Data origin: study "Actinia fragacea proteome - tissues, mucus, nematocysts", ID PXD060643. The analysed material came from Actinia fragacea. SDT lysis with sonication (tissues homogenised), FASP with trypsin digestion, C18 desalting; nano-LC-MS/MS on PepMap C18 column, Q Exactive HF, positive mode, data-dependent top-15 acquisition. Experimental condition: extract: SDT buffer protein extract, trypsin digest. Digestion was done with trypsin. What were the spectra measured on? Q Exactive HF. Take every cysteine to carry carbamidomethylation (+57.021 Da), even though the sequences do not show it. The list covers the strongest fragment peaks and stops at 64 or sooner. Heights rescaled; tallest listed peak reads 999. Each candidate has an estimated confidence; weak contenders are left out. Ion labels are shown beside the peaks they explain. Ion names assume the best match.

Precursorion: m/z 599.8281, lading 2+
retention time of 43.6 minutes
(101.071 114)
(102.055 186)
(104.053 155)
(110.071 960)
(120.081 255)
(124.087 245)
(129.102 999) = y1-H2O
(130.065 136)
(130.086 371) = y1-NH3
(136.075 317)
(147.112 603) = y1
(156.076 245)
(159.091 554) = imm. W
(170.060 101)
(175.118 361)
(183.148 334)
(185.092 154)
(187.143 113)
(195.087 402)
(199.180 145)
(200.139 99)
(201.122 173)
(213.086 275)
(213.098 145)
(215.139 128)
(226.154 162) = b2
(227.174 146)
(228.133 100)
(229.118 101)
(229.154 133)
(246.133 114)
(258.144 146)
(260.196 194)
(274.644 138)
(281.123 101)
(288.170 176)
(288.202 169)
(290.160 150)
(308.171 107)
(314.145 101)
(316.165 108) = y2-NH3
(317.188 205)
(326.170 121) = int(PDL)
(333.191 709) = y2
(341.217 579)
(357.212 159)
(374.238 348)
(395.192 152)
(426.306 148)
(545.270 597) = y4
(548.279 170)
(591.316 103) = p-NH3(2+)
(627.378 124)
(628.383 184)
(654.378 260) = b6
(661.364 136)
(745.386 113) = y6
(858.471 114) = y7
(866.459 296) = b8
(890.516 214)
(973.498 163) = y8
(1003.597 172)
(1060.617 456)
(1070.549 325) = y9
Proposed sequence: KPDLSLPDWK (0.99)
Modifications: none | Monoisotopic mass: 1197.6394 Da | Precursor mass error: +1.9 ppm | Share of listed intensity explained: 36% | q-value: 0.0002 | Precursor neutral mass: 1197.642 Da